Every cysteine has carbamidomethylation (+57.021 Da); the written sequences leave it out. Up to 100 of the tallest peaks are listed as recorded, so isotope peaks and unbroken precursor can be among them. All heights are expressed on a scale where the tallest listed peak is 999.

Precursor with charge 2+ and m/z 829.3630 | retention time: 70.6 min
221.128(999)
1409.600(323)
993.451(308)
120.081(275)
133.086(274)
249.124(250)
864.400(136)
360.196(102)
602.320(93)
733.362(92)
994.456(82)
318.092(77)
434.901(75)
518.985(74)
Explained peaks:
360.196: y3
602.320: y5
733.362: y6
864.400: y7
993.451: y8
1409.600: y12
249.124: b2
221.128: a2
318.092: internal SDD
120.081: imm(F)
994.456: y8 M+1
Top candidate: TFSDDVEMMLEANR (confidence 0.90)
Modifications: none | Chemical formula: C68H108N18O26S2 | Monoisotopic mass: 1656.7124 Da | Error: -0.5 ppm | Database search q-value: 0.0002 | Source protein: Argininosuccinate synthase (argG, Q8X9M0) | Position in protein: 253-266 | Taxon: Escherichia coli

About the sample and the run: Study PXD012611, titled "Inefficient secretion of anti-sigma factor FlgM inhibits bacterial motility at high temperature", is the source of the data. This sample is of Escherichia coli origin. Peptides were generated by digestion with trypsin. The data come from Q Exactive.